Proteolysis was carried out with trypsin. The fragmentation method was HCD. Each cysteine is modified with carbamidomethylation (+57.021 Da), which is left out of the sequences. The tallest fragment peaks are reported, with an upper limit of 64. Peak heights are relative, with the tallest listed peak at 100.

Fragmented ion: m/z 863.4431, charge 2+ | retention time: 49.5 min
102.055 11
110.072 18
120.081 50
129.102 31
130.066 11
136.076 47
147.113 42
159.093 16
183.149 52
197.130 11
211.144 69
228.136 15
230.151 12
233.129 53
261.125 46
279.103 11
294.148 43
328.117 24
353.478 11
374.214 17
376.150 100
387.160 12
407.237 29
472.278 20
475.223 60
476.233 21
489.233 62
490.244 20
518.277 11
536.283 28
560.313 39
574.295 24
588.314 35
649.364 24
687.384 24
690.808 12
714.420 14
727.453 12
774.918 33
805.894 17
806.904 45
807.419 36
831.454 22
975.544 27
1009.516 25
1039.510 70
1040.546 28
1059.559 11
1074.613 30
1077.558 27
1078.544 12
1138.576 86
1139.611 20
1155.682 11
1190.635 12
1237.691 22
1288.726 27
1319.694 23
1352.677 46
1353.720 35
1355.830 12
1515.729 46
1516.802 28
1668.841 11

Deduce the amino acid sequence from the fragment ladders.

The precursor's neutral mass is 1724.872 Da, given m/z 863.4431 and charge 2+.

The y ions, taken from the C-terminus, build up from water plus a proton (19.018):
y1 147.113: +128.095 = K
y2 294.148: +147.035 = M(+15.99)
y3 407.237: +113.089 = L/I
y4 536.283: +129.046 = E
y5 649.364: +113.081 = L/I
y? 1039.510: +390.146 = a stretch of undetermined residues
y? 1138.576: +99.066 = V
y? 1352.677: +214.101 = a gap that fits D + V (order open)
y? 1515.729: +163.052 = Y
Going from the last y ion to the whole peptide (MH+): 210.15 = a gap that fits L/I + P (order open)

Beginning at a proton (1.007), read the b ions from the N-terminus:
b2 211.144: +210.137 = a gap that fits L/I + P (order open)
b3 374.214: +163.070 = Y
b4 489.233: +115.019 = D
b5 588.314: +99.081 = V
b6 687.384: +99.070 = V

From these steps alone: [210.137 Da]YDVV[390.146 Da]LELM(+15.99)K. L is written for L/I.

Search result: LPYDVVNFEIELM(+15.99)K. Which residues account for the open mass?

LP weighs 210.137, for the gap of 210.137.
NFE weighs 390.154, for the gap of 390.146.
The peptide's calculated mass is 1724.870 Da.

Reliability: almost certain
Peaks accounted for: {"376.150": "internal-PYD", "1138.576": "y9", "1039.510": "y8", "211.144": "b2", "489.233": "b4", "233.129": "internal-PY-CO", "183.149": "a2", "120.081": "F immonium", "136.076": "Y immonium", "261.125": "internal-PY", "1352.677": "y11", "1515.729": "y12", "806.904": "y13²⁺", "294.148": "y2", "147.113": "y1", "560.313": "a5", "588.314": "b5", "129.102": "y1-H2O", "407.237": "y3", "536.283": "y4", "649.364": "y5", "687.384": "b6", "472.278": "y4-CH4SO", "374.214": "b3", "230.151": "y2-CH4SO", "102.055": "E immonium"}